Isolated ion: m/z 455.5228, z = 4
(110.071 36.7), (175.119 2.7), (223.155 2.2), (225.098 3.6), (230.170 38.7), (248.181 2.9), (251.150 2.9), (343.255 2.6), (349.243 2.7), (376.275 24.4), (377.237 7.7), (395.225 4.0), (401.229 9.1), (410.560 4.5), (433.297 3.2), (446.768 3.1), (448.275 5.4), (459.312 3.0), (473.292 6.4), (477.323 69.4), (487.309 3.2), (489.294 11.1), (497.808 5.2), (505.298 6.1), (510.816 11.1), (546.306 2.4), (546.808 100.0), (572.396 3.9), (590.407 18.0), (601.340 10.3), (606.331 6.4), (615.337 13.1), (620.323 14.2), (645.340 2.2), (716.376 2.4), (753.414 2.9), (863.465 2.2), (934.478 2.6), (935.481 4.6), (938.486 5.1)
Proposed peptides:
- [TMT6plex]-FAGDK[TMT6plex]DHLTK[TMT6plex] (99%)
PTMs: a TMT 6/10/11-plex tag on the N-terminus, a TMT 6/10/11-plex tag on K5 and a TMT 6/10/11-plex tag on K10; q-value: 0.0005; Observed mass: 1818.062 Da
Identified fragments:
(110.071 36.7) immonium H, (175.119 2.7) unknown, (223.155 2.2) internal HL-CO, (225.098 3.6) unknown, (230.170 38.7) tag ion, (248.181 2.9) unknown, (251.150 2.9) internal HL, (343.255 2.6) unknown, (349.243 2.7) a1, (376.275 24.4) y1, (377.237 7.7) b1, (395.225 4.0) unknown, (401.229 9.1) unknown, (410.560 4.5) b7^3+, (433.297 3.2) unknown, (446.768 3.1) unknown, (448.275 5.4) b2, (459.312 3.0) y2-H2O, (473.292 6.4) internal DK[TMT6plex], (477.323 69.4) y2, (487.309 3.2) unknown, (489.294 11.1) b5^2+, (497.808 5.2) unknown, (505.298 6.1) b3, (510.816 11.1) unknown, (546.306 2.4) unknown, (546.808 100.0) b6^2+, (572.396 3.9) y3-H2O, (590.407 18.0) y3, (601.340 10.3) unknown, (606.331 6.4) b7-H2O^2+, (615.337 13.1) b7^2+, (620.323 14.2) b4, (645.340 2.2) internal GDK[TMT6plex]D, (716.376 2.4) unknown, (753.414 2.9) unknown, (863.465 2.2) unknown, (934.478 2.6) unknown, (935.481 4.6) unknown, (938.486 5.1) unknown

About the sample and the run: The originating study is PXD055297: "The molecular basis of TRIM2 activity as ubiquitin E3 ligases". The study covers Homo sapiens and Mus musculus. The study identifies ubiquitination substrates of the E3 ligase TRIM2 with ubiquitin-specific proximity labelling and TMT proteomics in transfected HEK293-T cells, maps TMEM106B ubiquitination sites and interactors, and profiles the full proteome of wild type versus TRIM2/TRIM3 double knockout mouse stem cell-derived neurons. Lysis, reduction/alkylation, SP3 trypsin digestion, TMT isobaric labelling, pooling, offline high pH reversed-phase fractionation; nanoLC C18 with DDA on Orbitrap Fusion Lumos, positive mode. The sample: method: TMT isobaric labelling, high pH reversed-phase fractionation, nanoLC-MS/MS DDA; fraction: fraction 3. Digestion was done with trypsin. The fragments were produced by HCD.